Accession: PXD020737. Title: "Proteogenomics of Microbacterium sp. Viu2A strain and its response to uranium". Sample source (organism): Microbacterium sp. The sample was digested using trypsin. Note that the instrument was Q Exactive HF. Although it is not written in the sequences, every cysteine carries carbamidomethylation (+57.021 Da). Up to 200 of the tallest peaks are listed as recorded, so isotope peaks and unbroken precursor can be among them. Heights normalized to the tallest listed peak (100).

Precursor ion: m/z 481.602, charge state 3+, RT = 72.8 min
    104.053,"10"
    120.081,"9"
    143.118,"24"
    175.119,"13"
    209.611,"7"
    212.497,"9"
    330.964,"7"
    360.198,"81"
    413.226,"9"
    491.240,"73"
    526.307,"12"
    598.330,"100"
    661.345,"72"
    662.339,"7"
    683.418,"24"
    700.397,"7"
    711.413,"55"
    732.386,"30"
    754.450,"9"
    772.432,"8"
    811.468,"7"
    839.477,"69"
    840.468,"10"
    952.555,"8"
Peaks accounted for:
  175.119 y1 +R
  360.198 y4 +GAG
  491.240 y5 +M
  661.345 y7 +GL
  732.386 y8 +A
  598.330 b6
  711.413 b7 +I
  839.477 b9 +AG
  952.555 b10 +L
  683.418 a7
  104.053 imm(M)
Candidate: RGEVVGIAGLMGAGR [secure, 99%]
Molecular formula: C60H107N21O18S; Matched intensity: 81%; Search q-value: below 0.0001; Measured neutral mass: 1441.784 Da; Order taken from the database: R1-G6, G12-G14